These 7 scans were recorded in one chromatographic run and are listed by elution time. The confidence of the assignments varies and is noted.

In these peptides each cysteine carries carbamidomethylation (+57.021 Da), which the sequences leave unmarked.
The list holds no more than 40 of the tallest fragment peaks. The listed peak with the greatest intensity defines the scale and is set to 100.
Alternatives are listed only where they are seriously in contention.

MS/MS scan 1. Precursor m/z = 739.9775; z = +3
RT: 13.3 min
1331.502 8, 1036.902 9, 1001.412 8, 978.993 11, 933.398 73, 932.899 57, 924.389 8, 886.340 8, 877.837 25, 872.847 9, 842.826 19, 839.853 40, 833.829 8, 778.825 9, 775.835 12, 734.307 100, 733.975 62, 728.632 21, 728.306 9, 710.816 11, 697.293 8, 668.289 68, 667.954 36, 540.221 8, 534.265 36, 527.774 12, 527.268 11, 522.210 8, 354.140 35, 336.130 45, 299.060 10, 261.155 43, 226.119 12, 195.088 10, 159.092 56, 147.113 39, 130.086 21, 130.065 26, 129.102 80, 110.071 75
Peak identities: 734.307 is p-17^3 | 129.102 is y(1)-18 | 110.071 is Imm-H | 933.398 is y(15)^2 isotope | 668.289 is y(16)^3 isotope | 733.975 is p-18^3 | 932.899 is y(15)^2 | 159.092 is Imm-W | 336.130 is b(3)-18 | 261.155 is y(2) | 839.853 is y(14)^2 | 147.113 is y(1) | 667.954 is y(16)^3 | 534.265 is y(4) | 354.140 is b(3) | 877.837 is b(15)-17^2 | 130.086 is y(1)-17 | 842.826 is b(14)^2 | 710.816 is y(12)^2 | 833.829 is b(14)-18^2 | 522.210 is b(4)-18 | 1001.412 is y(16)^2 | 540.221 is b(4) | 924.389 is y(15)-17^2 | 886.340 is b(15)^2
Leading candidate: ESHWEENRNENSGN(+0.98)SWNK
Chance of being right: 0.45
Close rivals: ESHWEENRN(+0.98)ENSGNSWNK [0.20]; ESHWEEN(+0.98)RNENSGNSWNK [0.15]; ESHWEENRNEN(+0.98)SGNSWNK [0.10]
These differ only in where the modification sits.

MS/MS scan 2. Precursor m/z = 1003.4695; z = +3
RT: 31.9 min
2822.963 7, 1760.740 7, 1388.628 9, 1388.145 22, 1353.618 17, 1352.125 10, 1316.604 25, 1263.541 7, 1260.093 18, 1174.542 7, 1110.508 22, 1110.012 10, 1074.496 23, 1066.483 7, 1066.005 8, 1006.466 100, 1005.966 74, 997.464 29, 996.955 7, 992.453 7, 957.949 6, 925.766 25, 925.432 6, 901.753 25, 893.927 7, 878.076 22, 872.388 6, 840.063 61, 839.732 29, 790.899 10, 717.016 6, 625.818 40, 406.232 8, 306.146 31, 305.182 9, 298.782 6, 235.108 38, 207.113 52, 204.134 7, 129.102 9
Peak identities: 1006.466 is y(10)-17 | 1005.966 is y(20)^2 | 207.113 is a(2) | 625.818 is y(12)^2 | 235.108 is b(2) | 306.146 is b(3) | 997.464 is p-18^3 | 901.753 is y(27)^3 | 1316.604 is y(26)^2 | 1074.496 is y(21)^2 | 1110.508 is y(22)^2 isotope | 1110.012 is y(22)^2 | 1352.125 is y(27)^2 | 305.182 is y(3) | 129.102 is y(1)-18 | 406.232 is y(4) | 204.134 is y(2) | 996.955 is y(20)-18^2 | 925.432 is y(28)^3
Leading candidate: SFAAN(+0.98)GIQAHPESSTGSDARTTAESQTTGK
Chance of being right: 0.55
Close rivals: SFAANGIQ(+0.98)AHPESSTGSDARTTAESQTTGK [0.35]
These differ only in where the modification sits.

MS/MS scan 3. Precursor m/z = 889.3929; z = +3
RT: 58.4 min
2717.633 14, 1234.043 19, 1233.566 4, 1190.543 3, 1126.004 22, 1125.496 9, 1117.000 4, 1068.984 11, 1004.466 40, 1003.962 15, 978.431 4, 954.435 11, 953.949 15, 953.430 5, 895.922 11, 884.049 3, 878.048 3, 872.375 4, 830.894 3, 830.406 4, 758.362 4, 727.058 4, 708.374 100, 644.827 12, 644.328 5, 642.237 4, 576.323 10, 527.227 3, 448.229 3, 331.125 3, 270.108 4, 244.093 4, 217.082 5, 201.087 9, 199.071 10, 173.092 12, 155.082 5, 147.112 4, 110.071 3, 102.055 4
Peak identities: 708.374 is y(11)^2 | 1126.004 is y(18)^2 isotope | 1003.962 is y(16)^2 | 173.092 is a(2) | 895.922 is y(14)^2 | 576.323 is y(4) | 199.071 is internal-SE-18 | 201.087 is b(2) | 1125.496 is y(18)^2 | 953.430 is y(15)^2 | 217.082 is internal-SE | 147.112 is y(1) | 244.093 is internal-EN | 642.237 is b(6)-18 | 102.055 is a(1) | 1117.000 is y(18)-17^2 | 830.406 is y(13)^2 | 270.108 is b(3)-18 | 331.125 is internal-SEN
Leading candidate: EASENETDMEDPREIQTDSWRK
Chance of being right: 0.90
Calculated monoisotopic mass: 2665.1562 Da | Order not shown by the fragments: E1-A2, S3-E4, N5-E6, E10-D11, P12-D18, S19-R21

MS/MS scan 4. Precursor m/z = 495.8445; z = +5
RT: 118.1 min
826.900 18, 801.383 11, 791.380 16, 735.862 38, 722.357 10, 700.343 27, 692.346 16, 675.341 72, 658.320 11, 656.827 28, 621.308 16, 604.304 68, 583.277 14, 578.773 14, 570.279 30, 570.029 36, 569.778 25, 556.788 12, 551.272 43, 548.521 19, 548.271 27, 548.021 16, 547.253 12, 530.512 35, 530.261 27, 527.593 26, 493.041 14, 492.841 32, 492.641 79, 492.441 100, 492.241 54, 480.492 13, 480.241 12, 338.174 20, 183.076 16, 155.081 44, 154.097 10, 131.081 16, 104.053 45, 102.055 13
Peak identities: 492.441 is p-17^5 | 492.641 is p-17^5 isotope | 675.341 is y(6) | 604.304 is y(5) | 492.241 is p-18^5 | 104.053 is Imm-M | 492.841 is p-17^5 2nd isotope | 530.261 is y(4)-17 | 338.174 is y(6)^2 | 826.900 is b(15)-17^2 | 791.380 is b(14)-17^2 | 183.076 is b(2)-17 | 493.041 is p-17^5 3rd isotope | 102.055 is Imm-E | 658.320 is y(6)-17
Leading candidate: QASAAEDRIRELEEAMAGERDK
Chance of being right: 0.60
Close rivals: none of these [0.40]

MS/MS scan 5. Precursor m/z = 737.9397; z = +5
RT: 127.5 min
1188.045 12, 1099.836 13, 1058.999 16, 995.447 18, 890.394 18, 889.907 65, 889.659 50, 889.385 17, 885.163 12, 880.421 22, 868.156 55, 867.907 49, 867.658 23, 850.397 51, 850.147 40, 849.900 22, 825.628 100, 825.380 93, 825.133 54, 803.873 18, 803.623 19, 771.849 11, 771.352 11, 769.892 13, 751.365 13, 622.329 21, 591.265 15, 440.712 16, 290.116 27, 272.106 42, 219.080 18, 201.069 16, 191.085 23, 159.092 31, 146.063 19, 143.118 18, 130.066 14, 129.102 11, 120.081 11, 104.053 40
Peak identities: 272.106 is b(3)-18 | 104.053 is Imm-M | 159.092 is y(4)^3 | 290.116 is b(3) | 191.085 is a(2) | 880.421 is y(7) | 622.329 is y(5) | 219.080 is b(2) | 995.447 is y(8) | 440.712 is y(7)^2 | 201.069 is b(2)-18 | 591.265 is y(9)^2 | 751.365 is y(6) | 1099.836 is y(28)^3 | 129.102 is y(1)-18 | 120.081 is Imm-F
Leading candidate: MSAVSQDAIEDSRQARTETVVDDWDEEFDRGK
Chance of being right: 0.90
Calculated monoisotopic mass: 3684.6598 Da | Order not shown by the fragments: M1-S2, S5-D23, D29-K32

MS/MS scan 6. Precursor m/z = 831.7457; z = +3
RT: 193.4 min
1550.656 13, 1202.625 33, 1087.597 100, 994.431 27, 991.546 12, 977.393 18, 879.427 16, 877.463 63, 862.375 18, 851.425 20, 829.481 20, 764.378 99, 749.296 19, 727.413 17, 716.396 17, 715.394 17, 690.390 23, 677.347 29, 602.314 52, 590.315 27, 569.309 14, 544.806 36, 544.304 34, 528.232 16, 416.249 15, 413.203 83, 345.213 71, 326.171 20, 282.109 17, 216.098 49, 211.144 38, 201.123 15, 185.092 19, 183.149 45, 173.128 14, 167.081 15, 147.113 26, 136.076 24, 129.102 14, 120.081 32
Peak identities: 1087.597 is y(11) | 764.378 is y(8) | 413.203 is internal-LDPS | 345.213 is y(3) | 877.463 is y(9) | 216.098 is b(2) | 183.149 is internal-PL-28 | 211.144 is internal-PL | 544.806 is y(11)^2 isotope | 544.304 is y(11)^2 | 1202.625 is y(12) | 120.081 is Imm-F | 677.347 is y(7) | 590.315 is y(6) | 994.431 is b(9) | 147.113 is y(1) | 326.171 is internal-LDP | 185.092 is internal-PS | 749.296 is b(7)-17 | 862.375 is b(8)-17 | 201.123 is internal-SL | 416.249 is y(4) | 167.081 is internal-PS-18 | 173.128 is internal-SL-28 | 129.102 is y(1)-18
Leading candidate: TNMNTGFLDPSLDPLLSSSSAPTK
Chance of being right: 0.90
Calculated monoisotopic mass: 2492.2105 Da | Order not shown by the fragments: T1-N2, M3-D9, P10-L12, P14-L15, P22-T23

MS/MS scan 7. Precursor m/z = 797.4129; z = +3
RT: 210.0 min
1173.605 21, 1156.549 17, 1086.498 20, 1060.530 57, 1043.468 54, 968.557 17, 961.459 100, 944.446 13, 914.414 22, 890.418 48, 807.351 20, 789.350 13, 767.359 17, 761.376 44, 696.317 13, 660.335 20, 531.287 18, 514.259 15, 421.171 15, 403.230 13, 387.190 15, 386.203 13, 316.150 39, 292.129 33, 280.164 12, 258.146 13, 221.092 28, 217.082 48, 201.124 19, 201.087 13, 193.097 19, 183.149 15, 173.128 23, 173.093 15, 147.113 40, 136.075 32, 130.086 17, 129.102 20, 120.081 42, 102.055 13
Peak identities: 961.459 is y(8) | 1060.530 is y(9) | 217.082 is b(2) | 890.418 is y(7) | 761.376 is y(6) | 120.081 is Imm-F | 147.113 is y(1) | 316.150 is b(3) | 173.128 is internal-LS-28 | 1173.605 is y(10) | 129.102 is y(1)-18 | 807.351 is b(8) | 1086.498 is b(11)-18 | 660.335 is y(5) | 201.124 is internal-LS | 531.287 is y(4) | 130.086 is y(1)-17 | 387.190 is b(4) | 421.171 is internal-TGFD | 173.093 is internal-AT | 514.259 is y(4)-17 | 403.230 is y(3) | 944.446 is y(8)-17 | 201.087 is internal-AE | 789.350 is b(8)-18 | 386.203 is y(3)-17 | 258.146 is y(2)-17 | 102.055 is Imm-E
Leading candidate: TDVATGFDPLSLLVAETEQQQK
Chance of being right: 0.90
Calculated monoisotopic mass: 2389.2013 Da | Order not shown by the fragments: T1-D2, T5-D8, P9-L12

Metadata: Species sampled: Homo sapiens. Sample conditions: method: Q Exactive, LC-MS/MS. Digestion enzyme: trypsin. MS/MS fragmentation: HCD.